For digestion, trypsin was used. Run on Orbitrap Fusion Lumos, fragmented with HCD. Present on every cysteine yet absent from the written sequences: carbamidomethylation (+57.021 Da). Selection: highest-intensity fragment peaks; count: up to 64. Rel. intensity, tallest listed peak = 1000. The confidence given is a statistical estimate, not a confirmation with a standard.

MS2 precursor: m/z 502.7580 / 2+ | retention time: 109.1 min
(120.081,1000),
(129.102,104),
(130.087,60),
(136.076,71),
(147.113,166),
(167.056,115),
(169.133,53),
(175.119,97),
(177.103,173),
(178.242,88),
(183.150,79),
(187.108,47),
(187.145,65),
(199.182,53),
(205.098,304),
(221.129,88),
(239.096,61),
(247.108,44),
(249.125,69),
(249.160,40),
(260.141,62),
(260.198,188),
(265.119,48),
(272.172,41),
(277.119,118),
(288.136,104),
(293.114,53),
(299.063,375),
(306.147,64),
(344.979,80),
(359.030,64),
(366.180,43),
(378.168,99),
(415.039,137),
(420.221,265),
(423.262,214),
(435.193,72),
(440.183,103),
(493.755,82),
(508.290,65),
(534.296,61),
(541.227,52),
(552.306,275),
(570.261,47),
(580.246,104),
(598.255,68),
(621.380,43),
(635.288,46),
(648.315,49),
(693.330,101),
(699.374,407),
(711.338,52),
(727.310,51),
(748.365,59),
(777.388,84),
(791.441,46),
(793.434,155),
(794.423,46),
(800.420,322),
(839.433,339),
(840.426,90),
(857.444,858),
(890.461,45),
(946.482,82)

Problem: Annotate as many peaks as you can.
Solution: 147.113 -> y(1) +K, 260.198 -> y(2) +L, 423.262 -> y(3) +Y, 552.306 -> y(4) +E, 699.374 -> y(5) +F, 800.420 -> y(6) +T, 857.444 -> y(7) +G, 205.098 -> b(2) +FG, 306.147 -> b(3) +T, 129.102 -> y(1)-H2O, 130.087 -> y(1)-NH3, 534.296 -> y(4)-H2O, 839.433 -> y(7)-H2O, 420.221 -> y(7)-H2O 2+, 288.136 -> b(3)-H2O, 727.310 -> b(6)-H2O, 177.103 -> a(2), 493.755 -> p-H2O 2+, 221.129 -> int TF-CO, 249.125 -> int TF, 265.119 -> int EY-CO, 277.119 -> int FE, 293.114 -> int EY, 378.168 -> int TFE, 435.193 -> int GTFE, 440.183 -> int FEY, 541.227 -> int TFEY, 120.081 -> imm. F, 136.076 -> imm. Y

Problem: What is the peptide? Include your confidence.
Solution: FGTFEYLK - 0.99